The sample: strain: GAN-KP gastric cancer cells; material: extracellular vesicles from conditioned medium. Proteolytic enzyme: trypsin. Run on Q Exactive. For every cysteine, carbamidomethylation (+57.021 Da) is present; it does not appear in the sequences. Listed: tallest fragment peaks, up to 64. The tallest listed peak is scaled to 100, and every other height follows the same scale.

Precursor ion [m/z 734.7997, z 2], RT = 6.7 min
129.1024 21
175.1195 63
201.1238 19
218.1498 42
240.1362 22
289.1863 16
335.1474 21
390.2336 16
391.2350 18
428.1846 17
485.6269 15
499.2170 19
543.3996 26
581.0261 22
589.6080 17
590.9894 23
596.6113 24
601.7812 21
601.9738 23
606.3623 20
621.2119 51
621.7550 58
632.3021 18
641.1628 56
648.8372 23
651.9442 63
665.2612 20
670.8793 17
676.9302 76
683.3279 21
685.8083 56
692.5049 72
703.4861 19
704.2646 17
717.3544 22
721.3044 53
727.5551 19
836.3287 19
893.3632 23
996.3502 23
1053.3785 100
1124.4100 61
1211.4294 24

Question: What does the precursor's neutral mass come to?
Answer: 1467.585 Da, i.e. (m/z − 1.00728) × 2.

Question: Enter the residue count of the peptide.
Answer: The peptide has 14 residues.

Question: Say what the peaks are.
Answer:
  175.12 y1
  240.14 b3-H2O
  335.15 y2
  704.26 y6-NH3
  721.30 y6
  836.33 y7
  996.35 y8
  1053.38 y9
  1124.41 y10
  1211.43 y11

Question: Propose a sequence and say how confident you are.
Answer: GSLSAGCDNSGQCR
Estimated probability: 0.99

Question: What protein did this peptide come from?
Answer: Laminin subunit gamma-2 (Lamc2, Q61092), residues 90 to 103.

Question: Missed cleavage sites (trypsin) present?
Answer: Zero.

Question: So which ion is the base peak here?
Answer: The ion y9 gives the peak at m/z 1053.3785; it corresponds to the last 9 residues (GCDNSGQCR), charge 1+.